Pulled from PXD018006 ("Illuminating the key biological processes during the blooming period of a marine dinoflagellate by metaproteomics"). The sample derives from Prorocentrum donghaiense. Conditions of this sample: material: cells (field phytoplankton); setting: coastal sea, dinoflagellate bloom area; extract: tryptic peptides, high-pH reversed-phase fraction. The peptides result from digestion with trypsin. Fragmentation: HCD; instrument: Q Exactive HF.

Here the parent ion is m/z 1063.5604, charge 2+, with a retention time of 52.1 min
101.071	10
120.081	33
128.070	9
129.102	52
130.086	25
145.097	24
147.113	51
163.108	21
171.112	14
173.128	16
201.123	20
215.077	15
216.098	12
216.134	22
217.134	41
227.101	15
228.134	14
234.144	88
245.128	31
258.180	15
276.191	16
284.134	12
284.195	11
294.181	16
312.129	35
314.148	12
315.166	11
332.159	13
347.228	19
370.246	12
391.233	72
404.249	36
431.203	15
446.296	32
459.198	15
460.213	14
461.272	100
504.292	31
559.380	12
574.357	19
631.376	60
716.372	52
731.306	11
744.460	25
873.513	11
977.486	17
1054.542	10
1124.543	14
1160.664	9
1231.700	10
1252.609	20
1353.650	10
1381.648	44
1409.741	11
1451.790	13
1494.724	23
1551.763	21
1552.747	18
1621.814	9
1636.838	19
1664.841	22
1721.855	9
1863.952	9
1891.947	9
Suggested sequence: SIFRPDFNFEELGIGGLSK
Est. probability: 90%
PTMs: none
Molecular formula: C98H148N24O29
Theoretical neutral mass: 2125.0844 Da
Matched intensity: 51%
Protein match: Vesicle-fusing ATPase (PCOR1329_LOCUS10397, A0ABN9QDN9)
Residues: 50-68
Measured neutral mass: 2125.106 Da
Residues the ladder does not order: S1-I2, F3-R4, P5-D6, F7-N8
What each peak is:
* 120.081 = F immonium
* 129.102 = y1-H2O
* 130.086 = y1-NH3
* 147.113 = y1
* 171.112 = internal LG
* 173.128 = a2
* 201.123 = b2
* 216.134 = y2-H2O
* 228.134 = internal GIG
* 234.144 = y2
* 284.195 = internal LGI
* 315.166 = internal GGLS
* 347.228 = y3
* 404.249 = y4
* 461.272 = y5
* 504.292 = b4
* 574.357 = y6
* 631.376 = y7
* 716.372 = b6
* 744.460 = y8
* 977.486 = b8
* 1054.542 = p-H2O++
* 1124.543 = b9
* 1552.747 = b13